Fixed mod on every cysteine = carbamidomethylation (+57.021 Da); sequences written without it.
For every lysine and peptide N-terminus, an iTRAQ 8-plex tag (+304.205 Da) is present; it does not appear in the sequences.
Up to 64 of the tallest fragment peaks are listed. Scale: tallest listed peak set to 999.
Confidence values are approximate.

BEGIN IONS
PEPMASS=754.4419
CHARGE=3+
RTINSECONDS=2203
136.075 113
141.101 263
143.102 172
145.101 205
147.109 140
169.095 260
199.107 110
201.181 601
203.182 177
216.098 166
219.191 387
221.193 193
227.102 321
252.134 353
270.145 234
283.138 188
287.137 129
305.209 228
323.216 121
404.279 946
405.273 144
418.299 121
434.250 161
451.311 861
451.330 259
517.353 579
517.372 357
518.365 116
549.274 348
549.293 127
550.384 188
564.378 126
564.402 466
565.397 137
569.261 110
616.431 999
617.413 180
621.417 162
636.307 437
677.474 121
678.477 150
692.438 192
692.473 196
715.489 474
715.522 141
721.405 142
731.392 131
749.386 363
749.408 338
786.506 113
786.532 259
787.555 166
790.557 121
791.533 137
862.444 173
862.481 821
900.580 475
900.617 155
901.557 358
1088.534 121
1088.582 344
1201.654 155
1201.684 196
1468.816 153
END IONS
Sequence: EN[Deamidated]SIIPEIPATVAAVK (99%)
Mods: deamidation on N2
Chemical formula: C88[13C]14H173N23[15N]2O31
Theoretical neutral mass: 2260.3140 Da
Precursor mass error: -4.5 ppm
Matched intensity: 30%
Bond coverage: 12 of 15
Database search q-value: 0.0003
Order not shown by the fragments: P6-E7, P9-T11
Interpreted peaks:
451.311  y_1 +K
550.384  y_2 +V
621.417  y_3 +A
692.473  y_4 +A
791.533  y_5 +V
434.250  b_1 +E
549.274  b_2 +N[Deamidated]
636.307  b_3 +S
749.408  b_4 +I
862.481  b_5 +I
1088.582  b_7 +PE
1201.654  b_8 +I
731.392  b_4-H2O
252.134  PAT-H2O internal
270.145  PAT internal
305.209  whole tag

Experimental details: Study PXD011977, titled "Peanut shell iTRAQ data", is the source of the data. The specimen is from Arachis hypogaea. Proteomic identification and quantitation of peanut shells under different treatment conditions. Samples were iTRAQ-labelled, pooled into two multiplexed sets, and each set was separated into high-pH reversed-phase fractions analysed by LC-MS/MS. Sample details: run type: fraction series; material: shell; extract: high-pH reversed-phase peptide fraction; itraq channels: mixed treatment conditions. The protease used was trypsin. MS instrument: TripleTOF 5600.